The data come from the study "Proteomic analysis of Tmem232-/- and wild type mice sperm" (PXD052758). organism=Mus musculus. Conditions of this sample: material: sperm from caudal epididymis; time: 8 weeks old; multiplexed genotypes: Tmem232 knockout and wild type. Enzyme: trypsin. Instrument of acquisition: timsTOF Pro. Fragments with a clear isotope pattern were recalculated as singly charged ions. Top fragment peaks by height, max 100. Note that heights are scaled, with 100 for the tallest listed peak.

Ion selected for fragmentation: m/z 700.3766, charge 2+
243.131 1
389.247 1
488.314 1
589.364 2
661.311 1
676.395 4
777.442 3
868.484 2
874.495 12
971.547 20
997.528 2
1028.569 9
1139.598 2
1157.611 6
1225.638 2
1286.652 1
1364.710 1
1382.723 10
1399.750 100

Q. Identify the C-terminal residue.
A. Arginine, R.

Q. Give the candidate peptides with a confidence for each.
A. LEEGPPTSTVLTR [secure]

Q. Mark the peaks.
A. 971.547 = y9, 874.495 = y8, 1028.569 = y10, 1157.611 = y11, 676.395 = y6, 777.442 = y7, 589.364 = y5, 1139.598 = y11-H2O, 1286.652 = y12, 488.314 = y4, 389.247 = y3, 243.131 = b2

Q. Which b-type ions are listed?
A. b2.

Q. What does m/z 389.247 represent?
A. m/z 389.247: y3, the last 3 residues (LTR), charge 1+.

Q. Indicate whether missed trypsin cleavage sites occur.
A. The peptide contains none.